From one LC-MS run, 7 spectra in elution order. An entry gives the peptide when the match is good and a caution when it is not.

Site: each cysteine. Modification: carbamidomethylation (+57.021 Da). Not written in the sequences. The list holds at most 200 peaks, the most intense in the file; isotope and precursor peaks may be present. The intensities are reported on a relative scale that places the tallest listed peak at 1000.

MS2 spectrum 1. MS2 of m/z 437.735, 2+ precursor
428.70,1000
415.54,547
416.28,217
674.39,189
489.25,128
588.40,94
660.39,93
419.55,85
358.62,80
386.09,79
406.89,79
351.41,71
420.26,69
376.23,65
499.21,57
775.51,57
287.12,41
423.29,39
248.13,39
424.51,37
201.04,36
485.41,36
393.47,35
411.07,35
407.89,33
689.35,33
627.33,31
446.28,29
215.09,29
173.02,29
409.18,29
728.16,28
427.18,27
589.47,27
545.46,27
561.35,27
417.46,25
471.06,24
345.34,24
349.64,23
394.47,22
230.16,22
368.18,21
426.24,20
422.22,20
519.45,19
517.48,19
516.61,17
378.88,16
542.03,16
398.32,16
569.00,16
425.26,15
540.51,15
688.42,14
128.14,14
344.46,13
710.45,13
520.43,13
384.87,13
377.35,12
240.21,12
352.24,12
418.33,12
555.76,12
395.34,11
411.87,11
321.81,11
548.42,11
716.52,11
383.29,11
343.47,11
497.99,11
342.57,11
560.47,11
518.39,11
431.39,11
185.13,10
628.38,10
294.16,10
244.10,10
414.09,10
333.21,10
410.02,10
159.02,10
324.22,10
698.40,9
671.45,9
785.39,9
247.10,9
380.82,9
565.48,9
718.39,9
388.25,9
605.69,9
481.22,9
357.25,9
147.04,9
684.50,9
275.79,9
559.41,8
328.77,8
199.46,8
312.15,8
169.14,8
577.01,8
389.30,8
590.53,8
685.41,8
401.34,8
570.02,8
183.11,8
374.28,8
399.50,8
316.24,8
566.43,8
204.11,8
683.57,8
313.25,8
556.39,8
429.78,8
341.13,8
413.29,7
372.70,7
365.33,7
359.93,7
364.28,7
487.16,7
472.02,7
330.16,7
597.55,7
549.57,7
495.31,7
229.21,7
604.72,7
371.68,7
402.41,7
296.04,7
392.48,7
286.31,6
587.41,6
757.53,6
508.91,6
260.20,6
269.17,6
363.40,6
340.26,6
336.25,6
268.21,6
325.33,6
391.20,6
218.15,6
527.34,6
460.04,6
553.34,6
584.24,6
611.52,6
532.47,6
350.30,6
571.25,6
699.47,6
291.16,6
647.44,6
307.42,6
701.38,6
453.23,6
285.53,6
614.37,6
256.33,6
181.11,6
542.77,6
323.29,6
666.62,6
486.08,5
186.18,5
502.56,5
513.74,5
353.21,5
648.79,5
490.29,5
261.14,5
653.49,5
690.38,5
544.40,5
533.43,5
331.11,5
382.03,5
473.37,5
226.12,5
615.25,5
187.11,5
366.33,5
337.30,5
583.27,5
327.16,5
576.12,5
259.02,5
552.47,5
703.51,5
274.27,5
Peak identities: 248.13 is y2; 376.23 is y3; 489.25 is y4; 588.40 is y5; 287.12 is b2; 386.09 is b3; 499.21 is b4; 627.33 is b5; 230.16 is y2-H2O; 368.18 is b3-H2O; 428.70 is p-H2O++; 377.35 is y3 isotope; 490.29 is y4 isotope; 589.47 is y5 isotope; 628.38 is b5 isotope
Sequences that fit:
  (carb)-DQVLQTK, probable, 90%
Molecular formula: C36H63N11O14
Monoisotopic mass: 873.4556 Da
Bond coverage: 4 of 6
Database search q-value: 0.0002

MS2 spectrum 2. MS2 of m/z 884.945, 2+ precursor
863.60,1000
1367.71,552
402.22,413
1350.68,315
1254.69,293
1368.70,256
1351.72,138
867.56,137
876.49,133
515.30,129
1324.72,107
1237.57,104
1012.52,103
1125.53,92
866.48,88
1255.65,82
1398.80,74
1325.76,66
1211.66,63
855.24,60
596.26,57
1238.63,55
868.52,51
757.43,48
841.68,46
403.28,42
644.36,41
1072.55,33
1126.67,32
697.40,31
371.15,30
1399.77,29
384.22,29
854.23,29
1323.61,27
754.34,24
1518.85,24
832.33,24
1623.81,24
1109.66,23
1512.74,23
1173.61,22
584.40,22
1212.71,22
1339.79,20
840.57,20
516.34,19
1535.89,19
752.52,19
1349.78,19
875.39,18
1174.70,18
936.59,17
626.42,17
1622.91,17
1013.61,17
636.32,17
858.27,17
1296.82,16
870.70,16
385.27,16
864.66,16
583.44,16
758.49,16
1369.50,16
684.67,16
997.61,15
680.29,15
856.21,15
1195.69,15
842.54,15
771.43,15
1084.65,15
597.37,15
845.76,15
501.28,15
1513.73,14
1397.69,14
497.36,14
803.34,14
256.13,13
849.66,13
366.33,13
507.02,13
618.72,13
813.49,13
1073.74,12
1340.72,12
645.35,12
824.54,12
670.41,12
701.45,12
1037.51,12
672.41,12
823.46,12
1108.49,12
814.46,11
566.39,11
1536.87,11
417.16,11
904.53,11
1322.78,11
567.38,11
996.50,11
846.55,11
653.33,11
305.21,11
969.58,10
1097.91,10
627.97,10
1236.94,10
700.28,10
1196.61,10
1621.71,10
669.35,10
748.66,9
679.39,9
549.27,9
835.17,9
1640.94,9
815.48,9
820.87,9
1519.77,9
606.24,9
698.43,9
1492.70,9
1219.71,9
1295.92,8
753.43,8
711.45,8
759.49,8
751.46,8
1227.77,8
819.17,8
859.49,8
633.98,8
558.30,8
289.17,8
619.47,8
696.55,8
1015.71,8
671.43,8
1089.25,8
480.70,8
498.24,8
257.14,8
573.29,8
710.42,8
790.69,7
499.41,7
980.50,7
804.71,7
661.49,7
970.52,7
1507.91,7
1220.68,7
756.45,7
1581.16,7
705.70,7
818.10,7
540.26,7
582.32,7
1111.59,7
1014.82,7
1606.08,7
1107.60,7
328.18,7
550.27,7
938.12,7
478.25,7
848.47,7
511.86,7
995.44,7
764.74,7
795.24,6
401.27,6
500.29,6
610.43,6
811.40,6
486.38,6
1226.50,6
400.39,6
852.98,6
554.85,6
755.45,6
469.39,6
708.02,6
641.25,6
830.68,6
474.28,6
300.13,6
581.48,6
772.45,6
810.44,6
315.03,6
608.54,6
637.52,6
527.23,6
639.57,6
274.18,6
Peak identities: 402.22 is y4; 515.30 is y5; 644.36 is y6; 757.43 is y7; 1072.55 is y10; 1173.61 is y11; 1398.80 is y13; 1512.74 is y14; 371.15 is b3; 596.26 is b5; 697.40 is b6; 754.34 is b7; 1012.52 is b9; 1125.53 is b10; 1254.69 is b11; 1367.71 is b12; 384.22 is y4-H2O; 866.48 is b8-NH3; 1237.57 is b11-NH3; 1350.68 is b12-NH3; 1518.85 is b14-NH3; 403.28 is y4 isotope; 516.34 is y5 isotope; 597.37 is b5 isotope; 645.35 is y6 isotope; 698.43 is b6 isotope; 755.45 is b7 isotope; 758.49 is y7 isotope; 1013.61 is b9 isotope; 1073.74 is y10 isotope; 1126.67 is b10 isotope; 1174.70 is y11 isotope; 1238.63 is b11-NH3 isotope; 1255.65 is b11 isotope; 1351.72 is b12-NH3 isotope; 1368.70 is b12 isotope; 1399.77 is y13 isotope; 1513.73 is y14 isotope; 1519.77 is b14-NH3 isotope
Sequences that fit:
  (carb)-GRNPQTGEEIEIPASK, likely, 80%

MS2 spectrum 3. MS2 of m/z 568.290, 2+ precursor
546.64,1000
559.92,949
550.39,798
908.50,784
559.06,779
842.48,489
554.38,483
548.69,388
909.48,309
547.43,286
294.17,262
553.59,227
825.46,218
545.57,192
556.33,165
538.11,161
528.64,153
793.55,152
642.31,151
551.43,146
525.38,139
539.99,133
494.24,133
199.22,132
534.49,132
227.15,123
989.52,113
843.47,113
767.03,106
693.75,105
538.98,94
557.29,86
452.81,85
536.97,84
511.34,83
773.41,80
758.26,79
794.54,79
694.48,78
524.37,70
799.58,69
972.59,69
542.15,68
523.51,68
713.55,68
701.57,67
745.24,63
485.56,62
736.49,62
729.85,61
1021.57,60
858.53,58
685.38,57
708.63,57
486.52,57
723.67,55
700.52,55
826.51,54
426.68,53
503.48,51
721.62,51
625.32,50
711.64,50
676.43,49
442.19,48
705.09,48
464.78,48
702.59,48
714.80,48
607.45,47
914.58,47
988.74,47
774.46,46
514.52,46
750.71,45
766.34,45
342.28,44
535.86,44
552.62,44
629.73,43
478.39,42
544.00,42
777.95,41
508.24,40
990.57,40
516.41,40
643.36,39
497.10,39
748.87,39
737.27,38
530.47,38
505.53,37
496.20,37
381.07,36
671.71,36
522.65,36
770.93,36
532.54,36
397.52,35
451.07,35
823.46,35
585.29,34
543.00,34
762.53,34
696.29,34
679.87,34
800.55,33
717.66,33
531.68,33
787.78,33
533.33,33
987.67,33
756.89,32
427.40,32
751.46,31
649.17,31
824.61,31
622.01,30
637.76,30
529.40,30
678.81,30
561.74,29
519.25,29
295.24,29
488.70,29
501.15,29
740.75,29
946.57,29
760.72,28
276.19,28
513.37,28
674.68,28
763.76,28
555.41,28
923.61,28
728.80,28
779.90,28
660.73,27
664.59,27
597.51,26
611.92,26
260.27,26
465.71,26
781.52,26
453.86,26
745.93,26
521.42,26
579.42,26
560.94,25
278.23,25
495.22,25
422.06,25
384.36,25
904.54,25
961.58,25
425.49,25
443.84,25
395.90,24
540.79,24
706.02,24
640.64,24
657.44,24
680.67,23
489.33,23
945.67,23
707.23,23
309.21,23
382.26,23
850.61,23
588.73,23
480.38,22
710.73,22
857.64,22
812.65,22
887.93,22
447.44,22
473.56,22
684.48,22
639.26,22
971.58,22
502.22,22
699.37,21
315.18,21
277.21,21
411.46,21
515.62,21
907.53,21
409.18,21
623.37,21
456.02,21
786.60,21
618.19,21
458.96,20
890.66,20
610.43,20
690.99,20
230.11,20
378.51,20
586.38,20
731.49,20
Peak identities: none made
Sequences that fit: no reliable match

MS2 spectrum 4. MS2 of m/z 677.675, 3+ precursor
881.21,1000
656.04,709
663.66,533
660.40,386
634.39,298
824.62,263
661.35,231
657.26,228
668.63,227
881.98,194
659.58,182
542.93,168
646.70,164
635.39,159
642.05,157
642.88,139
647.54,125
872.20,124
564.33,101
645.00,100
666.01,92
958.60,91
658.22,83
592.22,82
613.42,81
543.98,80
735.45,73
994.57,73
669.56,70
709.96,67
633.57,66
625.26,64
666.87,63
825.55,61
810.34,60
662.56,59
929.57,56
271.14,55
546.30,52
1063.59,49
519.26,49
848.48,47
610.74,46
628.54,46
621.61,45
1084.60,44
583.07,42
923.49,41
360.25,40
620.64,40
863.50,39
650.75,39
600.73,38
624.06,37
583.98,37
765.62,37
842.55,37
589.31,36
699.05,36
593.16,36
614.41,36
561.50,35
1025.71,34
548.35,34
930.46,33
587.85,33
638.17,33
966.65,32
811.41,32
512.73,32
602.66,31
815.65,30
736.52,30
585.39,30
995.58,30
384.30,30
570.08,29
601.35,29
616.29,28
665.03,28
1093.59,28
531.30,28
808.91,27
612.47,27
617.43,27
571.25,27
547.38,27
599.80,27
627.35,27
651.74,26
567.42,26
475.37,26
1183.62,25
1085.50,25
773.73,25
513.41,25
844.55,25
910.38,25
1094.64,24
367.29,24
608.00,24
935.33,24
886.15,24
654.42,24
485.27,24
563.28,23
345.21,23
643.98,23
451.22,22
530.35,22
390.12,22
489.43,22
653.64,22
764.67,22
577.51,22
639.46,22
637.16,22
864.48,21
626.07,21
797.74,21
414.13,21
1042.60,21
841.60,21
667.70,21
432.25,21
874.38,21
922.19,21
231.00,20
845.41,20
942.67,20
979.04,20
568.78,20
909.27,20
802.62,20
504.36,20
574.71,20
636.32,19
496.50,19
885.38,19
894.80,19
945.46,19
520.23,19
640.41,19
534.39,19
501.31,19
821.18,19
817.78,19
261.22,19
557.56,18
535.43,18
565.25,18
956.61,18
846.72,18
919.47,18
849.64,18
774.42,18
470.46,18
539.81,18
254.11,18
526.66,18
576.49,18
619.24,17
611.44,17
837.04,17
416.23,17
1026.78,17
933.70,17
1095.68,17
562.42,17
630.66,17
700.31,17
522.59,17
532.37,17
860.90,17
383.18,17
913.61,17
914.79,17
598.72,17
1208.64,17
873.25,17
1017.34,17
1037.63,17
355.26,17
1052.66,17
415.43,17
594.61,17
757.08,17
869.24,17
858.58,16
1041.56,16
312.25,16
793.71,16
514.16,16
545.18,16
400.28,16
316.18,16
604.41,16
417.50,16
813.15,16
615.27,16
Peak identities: 390.12 is y3; 519.26 is y4; 634.39 is y5; 848.48 is y7; 1063.59 is y10; 824.62 is y15++; 881.21 is y16++; 271.14 is b2; 384.30 is b3; 485.27 is b4; 613.42 is b5; 872.20 is y16-H2O++; 520.23 is y4 isotope; 614.41 is b5 isotope; 635.39 is y5 isotope; 849.64 is y7 isotope
Sequences that fit:
  (carb)-VKLTQAFHGSAITDEENK, possible, 60%
  VK(carb)LTQAFHGSAITDEENK, unlikely, 25%
Localization is not certain.

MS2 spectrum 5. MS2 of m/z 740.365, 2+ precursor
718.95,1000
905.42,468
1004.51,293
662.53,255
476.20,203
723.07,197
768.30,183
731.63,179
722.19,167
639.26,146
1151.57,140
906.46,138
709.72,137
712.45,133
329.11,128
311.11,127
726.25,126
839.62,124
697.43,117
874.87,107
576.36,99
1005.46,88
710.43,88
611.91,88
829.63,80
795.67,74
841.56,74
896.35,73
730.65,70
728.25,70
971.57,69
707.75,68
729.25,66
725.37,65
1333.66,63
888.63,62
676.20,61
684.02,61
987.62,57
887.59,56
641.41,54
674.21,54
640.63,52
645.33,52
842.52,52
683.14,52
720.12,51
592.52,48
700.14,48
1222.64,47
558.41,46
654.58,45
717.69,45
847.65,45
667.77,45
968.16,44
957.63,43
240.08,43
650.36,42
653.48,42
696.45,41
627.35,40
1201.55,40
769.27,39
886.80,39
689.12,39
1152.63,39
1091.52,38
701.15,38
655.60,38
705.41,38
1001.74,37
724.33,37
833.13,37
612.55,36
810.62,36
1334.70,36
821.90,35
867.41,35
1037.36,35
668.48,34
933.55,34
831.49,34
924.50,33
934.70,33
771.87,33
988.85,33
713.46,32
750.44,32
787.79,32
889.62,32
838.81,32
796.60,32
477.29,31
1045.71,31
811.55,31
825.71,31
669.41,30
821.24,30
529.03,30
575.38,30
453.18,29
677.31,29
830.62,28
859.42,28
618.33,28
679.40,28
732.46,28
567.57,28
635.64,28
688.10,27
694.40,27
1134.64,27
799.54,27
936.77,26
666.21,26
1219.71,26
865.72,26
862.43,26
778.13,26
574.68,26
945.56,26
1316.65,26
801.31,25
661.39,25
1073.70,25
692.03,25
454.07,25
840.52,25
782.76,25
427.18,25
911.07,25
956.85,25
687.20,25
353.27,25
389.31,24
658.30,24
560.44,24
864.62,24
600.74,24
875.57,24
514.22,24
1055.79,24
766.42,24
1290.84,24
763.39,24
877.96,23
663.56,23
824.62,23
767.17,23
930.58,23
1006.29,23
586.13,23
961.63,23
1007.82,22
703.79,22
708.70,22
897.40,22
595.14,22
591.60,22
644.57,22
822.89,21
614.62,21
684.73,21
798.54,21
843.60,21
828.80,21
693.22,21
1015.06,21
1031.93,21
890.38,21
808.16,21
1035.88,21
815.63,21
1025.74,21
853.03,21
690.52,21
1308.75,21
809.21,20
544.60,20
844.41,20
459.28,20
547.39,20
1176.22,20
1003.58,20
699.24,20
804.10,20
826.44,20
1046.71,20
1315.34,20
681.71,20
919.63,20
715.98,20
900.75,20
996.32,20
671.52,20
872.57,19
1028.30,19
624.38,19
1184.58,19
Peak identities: 639.26 is y5; 768.30 is y6; 905.42 is y7; 1151.57 is y9; 576.36 is y9++; 611.91 is y10++; 662.53 is y11++; 329.11 is b3; 575.38 is b5; 712.45 is b6; 1091.52 is b9; 1333.66 is b11; 240.08 is b2-H2O; 311.11 is b3-H2O; 1201.55 is b10-H2O; 476.20 is y4 or b4; 1004.51 is b8 or y8; 731.63 is p-H2O++; 713.46 is b6 isotope; 769.27 is y6 isotope; 906.46 is y7 isotope; 1152.63 is y9 isotope; 1334.70 is b11 isotope
Sequences that fit:
  (carb)-LTAFVHEYSQNK, likely, 80%

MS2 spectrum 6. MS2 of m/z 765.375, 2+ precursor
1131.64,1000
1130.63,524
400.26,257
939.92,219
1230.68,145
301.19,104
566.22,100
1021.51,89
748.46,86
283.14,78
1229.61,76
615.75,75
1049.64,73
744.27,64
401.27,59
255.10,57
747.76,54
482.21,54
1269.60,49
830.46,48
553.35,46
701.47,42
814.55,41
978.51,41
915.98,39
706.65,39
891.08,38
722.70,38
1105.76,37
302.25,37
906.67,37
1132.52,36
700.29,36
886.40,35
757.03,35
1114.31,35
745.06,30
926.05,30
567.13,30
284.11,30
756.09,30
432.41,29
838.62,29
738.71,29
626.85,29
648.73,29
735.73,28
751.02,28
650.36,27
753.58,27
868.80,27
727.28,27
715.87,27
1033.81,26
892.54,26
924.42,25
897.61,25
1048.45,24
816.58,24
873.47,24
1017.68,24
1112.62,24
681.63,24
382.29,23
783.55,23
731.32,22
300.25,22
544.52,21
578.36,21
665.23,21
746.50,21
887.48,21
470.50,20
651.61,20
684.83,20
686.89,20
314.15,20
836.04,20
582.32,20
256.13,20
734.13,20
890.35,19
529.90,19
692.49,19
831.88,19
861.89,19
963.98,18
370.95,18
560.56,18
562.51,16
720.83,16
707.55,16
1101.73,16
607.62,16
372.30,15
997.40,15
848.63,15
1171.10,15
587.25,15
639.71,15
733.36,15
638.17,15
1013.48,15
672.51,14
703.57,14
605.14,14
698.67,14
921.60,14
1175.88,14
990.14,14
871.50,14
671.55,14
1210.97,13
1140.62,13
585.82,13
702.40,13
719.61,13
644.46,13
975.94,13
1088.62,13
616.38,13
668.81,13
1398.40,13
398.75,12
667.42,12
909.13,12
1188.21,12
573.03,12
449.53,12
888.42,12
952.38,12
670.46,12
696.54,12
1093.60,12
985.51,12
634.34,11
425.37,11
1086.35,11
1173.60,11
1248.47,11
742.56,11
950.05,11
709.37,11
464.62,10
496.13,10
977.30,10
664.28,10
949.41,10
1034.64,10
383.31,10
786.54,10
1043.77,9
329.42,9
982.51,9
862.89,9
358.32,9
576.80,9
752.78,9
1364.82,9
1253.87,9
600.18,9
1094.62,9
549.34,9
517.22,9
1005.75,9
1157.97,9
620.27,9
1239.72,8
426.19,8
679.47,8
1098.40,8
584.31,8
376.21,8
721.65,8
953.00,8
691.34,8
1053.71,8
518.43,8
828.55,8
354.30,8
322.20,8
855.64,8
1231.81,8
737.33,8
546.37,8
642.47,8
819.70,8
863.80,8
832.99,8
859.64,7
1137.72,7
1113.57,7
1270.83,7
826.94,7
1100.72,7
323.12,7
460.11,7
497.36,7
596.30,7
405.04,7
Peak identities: 482.21 is y4; 553.35 is y5; 700.29 is y6; 886.40 is y7; 1130.63 is y9; 566.22 is y9++; 1229.61 is y10; 301.19 is b3; 400.26 is b4; 830.46 is b7; 1112.62 is y9-H2O; 283.14 is b3-H2O; 382.29 is b4-H2O; 401.27 is b4 isotope; 887.48 is y7 isotope; 1113.57 is y9-H2O isotope
Sequences that fit:
  (carb)-GSIVPFWFAGYDK, likely, 80%

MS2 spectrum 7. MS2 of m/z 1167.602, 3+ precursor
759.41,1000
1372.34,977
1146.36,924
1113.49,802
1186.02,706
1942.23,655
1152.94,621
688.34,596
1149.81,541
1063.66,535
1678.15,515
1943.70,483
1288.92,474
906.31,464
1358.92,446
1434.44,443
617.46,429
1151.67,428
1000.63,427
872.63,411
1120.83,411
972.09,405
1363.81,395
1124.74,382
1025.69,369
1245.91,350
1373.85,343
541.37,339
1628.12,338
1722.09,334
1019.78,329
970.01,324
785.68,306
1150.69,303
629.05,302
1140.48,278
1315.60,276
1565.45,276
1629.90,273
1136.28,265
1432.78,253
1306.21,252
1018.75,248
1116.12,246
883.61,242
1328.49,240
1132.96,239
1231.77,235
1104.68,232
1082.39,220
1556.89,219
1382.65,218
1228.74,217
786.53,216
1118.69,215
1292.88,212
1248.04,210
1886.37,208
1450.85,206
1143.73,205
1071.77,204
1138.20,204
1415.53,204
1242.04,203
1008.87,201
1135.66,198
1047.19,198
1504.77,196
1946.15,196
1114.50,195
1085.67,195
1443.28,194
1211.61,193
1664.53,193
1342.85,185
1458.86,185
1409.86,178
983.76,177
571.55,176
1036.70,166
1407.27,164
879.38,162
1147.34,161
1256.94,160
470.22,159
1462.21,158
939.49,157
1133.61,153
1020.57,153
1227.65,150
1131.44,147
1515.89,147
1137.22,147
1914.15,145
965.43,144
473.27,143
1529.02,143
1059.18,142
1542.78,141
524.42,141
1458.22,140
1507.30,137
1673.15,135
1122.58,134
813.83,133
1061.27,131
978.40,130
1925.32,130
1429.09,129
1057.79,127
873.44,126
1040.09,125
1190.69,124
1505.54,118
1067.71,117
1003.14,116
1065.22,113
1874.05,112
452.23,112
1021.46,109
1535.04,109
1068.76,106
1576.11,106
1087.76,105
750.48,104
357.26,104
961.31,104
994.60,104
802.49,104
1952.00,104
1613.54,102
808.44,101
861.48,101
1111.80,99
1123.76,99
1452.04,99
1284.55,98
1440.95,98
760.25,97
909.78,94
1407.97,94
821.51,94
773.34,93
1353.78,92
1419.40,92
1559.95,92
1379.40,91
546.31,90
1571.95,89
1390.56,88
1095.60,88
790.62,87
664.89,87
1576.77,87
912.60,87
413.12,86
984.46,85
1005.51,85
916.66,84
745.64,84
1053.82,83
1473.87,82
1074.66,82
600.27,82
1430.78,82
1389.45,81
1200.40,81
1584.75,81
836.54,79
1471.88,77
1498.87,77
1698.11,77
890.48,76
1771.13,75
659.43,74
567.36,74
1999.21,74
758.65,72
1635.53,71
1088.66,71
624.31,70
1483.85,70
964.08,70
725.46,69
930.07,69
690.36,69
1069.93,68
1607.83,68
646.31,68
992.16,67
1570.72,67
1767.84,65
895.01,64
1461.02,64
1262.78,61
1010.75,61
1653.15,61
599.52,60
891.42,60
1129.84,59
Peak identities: 617.46 is y5; 688.34 is y6; 759.41 is y7; 872.63 is y8; 1019.78 is y9; 1245.91 is y11; 1373.85 is y12; 1461.02 is y13; 1559.95 is y14; 1673.15 is y15; 1874.05 is y17; 1358.92 is y26++; 1415.53 is y27++; 541.37 is b4; 785.68 is b6; 1000.63 is b9; 1113.49 is b10; 1228.74 is b11; 1556.89 is b14; 1628.12 is b15; 1942.23 is b18; 1507.30 is b28++; 1613.54 is b30++; 1678.15 is b31++; 964.08 is y18-H2O++; 1471.88 is y28-H2O++; 524.42 is b4-NH3; 760.25 is y7 isotope; 873.44 is y8 isotope; 1114.50 is b10 isotope
Sequences that fit:
  (carb)-DRIIMLGSAIDDNVANSIVSQLLFLAAEDPEK, likely, 70%

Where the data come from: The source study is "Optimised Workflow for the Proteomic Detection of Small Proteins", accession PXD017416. Species: Bacillus subtilis subsp. subtilis str. 168. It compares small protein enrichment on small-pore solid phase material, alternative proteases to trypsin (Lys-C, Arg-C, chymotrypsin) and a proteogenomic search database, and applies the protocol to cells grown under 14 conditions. The sample: strain: 168 trp+; material: cells; extract: Lys-C digest; method: LTQ Orbitrap Elite, CID. For digestion, trypsin was used. Tandem mass spectra were obtained by CID. Fragment m/z values are accurate only to about 0.5.